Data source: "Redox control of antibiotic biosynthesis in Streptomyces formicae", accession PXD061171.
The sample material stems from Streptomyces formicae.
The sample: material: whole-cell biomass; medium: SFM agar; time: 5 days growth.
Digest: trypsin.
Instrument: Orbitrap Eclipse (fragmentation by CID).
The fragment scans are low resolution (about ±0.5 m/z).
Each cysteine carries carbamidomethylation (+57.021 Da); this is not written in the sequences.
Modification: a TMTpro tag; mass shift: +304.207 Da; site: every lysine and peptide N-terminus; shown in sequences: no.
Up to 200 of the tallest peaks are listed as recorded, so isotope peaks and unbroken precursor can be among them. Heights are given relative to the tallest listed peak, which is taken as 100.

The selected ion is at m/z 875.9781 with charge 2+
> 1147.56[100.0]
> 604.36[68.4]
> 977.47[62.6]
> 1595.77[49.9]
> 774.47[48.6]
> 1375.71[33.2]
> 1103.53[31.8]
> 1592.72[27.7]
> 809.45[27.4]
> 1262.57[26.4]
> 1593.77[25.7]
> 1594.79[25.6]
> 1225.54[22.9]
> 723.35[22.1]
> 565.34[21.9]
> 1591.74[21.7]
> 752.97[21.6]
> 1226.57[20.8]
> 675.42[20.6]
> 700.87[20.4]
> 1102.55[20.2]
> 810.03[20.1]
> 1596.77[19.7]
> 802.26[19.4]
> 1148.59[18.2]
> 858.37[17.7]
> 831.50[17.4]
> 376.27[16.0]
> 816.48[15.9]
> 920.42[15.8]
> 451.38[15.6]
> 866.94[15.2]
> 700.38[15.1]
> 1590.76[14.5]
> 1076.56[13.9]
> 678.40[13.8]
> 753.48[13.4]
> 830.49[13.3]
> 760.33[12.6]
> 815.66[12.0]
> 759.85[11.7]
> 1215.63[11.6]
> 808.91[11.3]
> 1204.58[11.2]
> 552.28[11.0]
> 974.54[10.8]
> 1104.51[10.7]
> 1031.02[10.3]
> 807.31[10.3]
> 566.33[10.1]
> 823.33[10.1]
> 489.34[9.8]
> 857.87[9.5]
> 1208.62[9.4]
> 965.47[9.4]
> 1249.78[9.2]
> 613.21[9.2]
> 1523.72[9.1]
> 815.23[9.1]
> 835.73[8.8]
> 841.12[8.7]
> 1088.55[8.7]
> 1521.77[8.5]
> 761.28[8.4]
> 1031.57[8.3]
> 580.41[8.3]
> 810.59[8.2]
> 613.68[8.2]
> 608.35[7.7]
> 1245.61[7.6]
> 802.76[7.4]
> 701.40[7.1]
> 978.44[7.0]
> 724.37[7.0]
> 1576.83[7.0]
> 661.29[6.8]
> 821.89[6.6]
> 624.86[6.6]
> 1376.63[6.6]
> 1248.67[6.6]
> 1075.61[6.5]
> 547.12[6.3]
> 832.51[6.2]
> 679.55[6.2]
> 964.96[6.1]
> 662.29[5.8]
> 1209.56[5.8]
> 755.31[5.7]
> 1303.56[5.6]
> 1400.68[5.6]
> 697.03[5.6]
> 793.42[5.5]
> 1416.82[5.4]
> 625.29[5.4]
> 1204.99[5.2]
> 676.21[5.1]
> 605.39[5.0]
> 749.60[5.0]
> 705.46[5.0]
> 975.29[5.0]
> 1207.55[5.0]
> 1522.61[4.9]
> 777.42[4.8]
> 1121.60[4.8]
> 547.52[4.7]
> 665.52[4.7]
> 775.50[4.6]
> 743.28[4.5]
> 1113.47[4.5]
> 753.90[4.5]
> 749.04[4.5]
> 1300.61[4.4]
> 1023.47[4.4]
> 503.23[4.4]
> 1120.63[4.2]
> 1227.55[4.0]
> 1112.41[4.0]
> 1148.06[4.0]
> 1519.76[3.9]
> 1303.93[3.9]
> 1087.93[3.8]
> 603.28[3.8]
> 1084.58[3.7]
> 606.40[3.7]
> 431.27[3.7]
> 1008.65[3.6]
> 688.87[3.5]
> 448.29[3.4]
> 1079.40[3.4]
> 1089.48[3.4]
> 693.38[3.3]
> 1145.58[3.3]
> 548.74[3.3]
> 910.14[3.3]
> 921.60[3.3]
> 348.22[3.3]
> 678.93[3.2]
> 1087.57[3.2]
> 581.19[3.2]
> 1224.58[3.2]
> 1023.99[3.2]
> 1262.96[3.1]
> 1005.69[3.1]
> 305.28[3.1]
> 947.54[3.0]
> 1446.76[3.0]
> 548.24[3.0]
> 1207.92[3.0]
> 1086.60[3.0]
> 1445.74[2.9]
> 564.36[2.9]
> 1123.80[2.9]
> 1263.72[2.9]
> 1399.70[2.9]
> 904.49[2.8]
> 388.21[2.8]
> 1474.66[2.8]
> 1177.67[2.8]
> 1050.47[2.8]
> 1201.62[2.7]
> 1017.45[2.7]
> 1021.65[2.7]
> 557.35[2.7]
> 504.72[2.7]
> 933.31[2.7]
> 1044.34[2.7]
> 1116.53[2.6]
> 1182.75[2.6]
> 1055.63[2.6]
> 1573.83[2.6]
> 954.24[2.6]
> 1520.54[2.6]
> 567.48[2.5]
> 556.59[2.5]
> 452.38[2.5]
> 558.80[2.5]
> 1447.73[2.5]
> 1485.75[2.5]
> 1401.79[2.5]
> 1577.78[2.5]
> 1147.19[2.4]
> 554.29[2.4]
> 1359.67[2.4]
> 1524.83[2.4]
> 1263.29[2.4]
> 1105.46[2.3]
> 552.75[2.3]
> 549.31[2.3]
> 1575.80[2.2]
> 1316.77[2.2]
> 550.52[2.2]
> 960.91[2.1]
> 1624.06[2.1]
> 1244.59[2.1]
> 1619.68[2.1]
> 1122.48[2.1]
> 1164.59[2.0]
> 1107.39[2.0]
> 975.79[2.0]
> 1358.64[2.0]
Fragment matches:
448.29: y3
823.33: y6
920.42: y7
977.47: y8
1076.56: y9
1147.56: y10
1262.57: y11
1375.71: y12
376.27: b1
489.34: b2
604.36: b3
675.42: b4
774.47: b5
831.50: b6
1075.61: b8
1204.58: b9
1416.82: b11
1576.83: b12
1244.59: y11-H2O
1245.61: y11-NH3
1358.64: y12-NH3
348.22: a1
866.94: p-H2O++
605.39: b3 iso1
775.50: b5 iso1
832.51: b6 iso1
921.60: y7 iso1
978.44: y8 iso1
1376.63: y12 iso1
1577.78: b12 iso1
Rank 1: ALDAVGPFEVLCR
Probability: 0.99
Other candidates: -
PTMs: only the fixed ones
Chemical formula: C72[13C]7H128N18[15N]2O22S
Mass error: +0.5 ppm
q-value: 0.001
From protein: ThiJ/PfpI family protein (KY5_0869, A0A291Q318)
Specificity: one end was not made by the enzyme
Order not shown by the fragments: none